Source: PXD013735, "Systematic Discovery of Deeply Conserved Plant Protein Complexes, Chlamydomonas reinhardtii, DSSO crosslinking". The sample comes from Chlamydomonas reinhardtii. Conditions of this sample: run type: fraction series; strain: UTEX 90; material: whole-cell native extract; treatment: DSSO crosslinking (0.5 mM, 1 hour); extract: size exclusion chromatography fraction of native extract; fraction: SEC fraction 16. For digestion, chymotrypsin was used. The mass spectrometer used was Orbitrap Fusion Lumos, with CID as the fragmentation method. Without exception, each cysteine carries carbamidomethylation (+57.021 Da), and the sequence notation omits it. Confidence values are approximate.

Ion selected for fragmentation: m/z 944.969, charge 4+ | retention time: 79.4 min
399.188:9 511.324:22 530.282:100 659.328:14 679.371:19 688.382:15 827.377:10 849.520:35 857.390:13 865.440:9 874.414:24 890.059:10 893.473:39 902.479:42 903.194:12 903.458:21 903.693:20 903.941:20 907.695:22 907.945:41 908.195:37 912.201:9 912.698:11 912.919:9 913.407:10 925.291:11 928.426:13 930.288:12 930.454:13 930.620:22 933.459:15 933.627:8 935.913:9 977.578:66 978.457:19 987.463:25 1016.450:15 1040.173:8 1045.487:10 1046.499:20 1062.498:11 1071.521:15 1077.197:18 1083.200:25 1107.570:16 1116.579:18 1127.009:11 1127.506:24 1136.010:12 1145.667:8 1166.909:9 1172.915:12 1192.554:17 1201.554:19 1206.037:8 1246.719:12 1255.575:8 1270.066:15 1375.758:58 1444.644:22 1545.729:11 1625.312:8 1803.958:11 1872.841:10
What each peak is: y5 = 530.282 | y6 = 659.328 | y8 = 874.414 | y10 = 1046.499 | y15 = 1545.729 | b5 = 511.324 | b9 = 849.520 | b10 = 977.578 | b12 = 1145.667 | b13 = 1246.719 | b14 = 1375.758 | b18 = 1803.958 | y8-NH3 = 857.390 | y9-NH3 = 928.426 | int(PATE) = 399.188
ID: AVVIQPAGLQPATEPTTEPTTEPATTETANTEPATEL 0.90
PTMs: none; Formula: C162H262N40O63; Theoretical neutral mass: 3775.8527 Da; Cleavages seen: 12 of 36; Protein's organism: Chlamydomonas reinhardtii; Order taken from the database: A1-Q5, P6-L9, P11-A12, P15-E18, P19-E22, P23-E27, T28-A29, N30-T31, P33-L37